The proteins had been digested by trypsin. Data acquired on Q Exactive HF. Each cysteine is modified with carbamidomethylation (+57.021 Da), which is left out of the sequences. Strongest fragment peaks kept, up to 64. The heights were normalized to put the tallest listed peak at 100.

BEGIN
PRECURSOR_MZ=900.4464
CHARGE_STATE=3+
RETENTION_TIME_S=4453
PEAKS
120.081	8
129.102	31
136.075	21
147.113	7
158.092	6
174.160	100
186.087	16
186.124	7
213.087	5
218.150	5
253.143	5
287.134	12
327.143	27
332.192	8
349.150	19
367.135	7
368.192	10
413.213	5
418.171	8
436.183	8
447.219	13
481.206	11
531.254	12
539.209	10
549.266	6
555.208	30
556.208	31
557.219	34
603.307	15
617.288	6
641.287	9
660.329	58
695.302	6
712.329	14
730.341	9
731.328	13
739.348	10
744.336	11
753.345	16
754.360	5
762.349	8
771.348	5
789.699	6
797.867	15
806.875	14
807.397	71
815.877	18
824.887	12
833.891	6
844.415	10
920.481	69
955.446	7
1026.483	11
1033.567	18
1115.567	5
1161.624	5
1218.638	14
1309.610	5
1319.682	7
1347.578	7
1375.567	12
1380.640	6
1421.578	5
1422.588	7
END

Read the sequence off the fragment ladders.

A precursor at m/z 900.4464 with charge 3+ means a neutral mass of 2698.317 Da.

We read the y series from the C-terminus, starting from water plus a proton (19.018):
y1 147.113: +128.095 = K
y2 218.150: +71.037 = A
y3 332.192: +114.042 = N
y4 447.219: +115.027 = D
y ion 603.307: +156.088 = a gap consistent with R, or G + V
y ion 660.329: +57.022 = G
y ion 807.397: +147.068 = F
y ion 920.481: +113.084 = L/I
y ion 1033.567: +113.086 = L/I
y ion 1161.624: +128.057 = Q
y ion 1218.638: +57.014 = G
y ion 1319.682: +101.044 = T
Remaining mass between the last y ion and MH+: 1379.64 = an unresolved gap

The b series goes from the N-terminus, and its starting value is a proton (1.007):
b2 186.087: +185.080 = a gap consistent with A + N, or G + Q
b3 349.150: +163.063 = Y
b4 436.183: +87.033 = S
b5 549.266: +113.083 = L/I
b6 712.329: +163.063 = Y
b ion 1026.483: +314.154 = a gap consistent with Q + W
b ion 1309.610: +283.127 = a gap consistent with P + W
b ion 1380.640: +71.030 = A

Together the steps give <185.080>YSLY<314.154><283.127>ATGQLLFG<156.088>DNAK, with each open stretch written as its mass. Each L may be isoleucine.

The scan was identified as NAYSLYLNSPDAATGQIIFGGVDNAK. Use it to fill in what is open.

Gap 185.080 -> NA (185.080)
Gap 314.154 -> LNS (314.159)
Gap 283.127 -> PDA (283.117)
Gap 156.088 -> GV (156.090)
Its calculated mass is 2698.324 Da, and the precursor gives 2698.317.

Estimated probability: 99%
Explained peaks:
| m/z | ion |
|---|---|
| 120.081 | F immonium |
| 129.102 | y1-H2O |
| 136.075 | Y immonium |
| 147.113 | y1 |
| 158.092 | a2 |
| 186.087 | b2 |
| 213.087 | PD internal |
| 218.150 | y2 |
| 287.134 | TGQ internal |
| 332.192 | y3 |
| 349.150 | b3 |
| 418.171 | b4-H2O |
| 436.183 | b4 |
| 447.219 | y4 |
| 531.254 | b5-H2O |
| 549.266 | b5 |
| 603.307 | y6 |
| 660.329 | y7 |
| 695.302 | b6-NH3 |
| 712.329 | b6 |
| 807.397 | y8 |
| 920.481 | y9 |
| 1026.483 | b9 |
| 1033.567 | y10 |
| 1161.624 | y11 |
| 1218.638 | y12 |
| 1309.610 | b12 |
| 1319.682 | y13 |
| 1380.640 | b13 |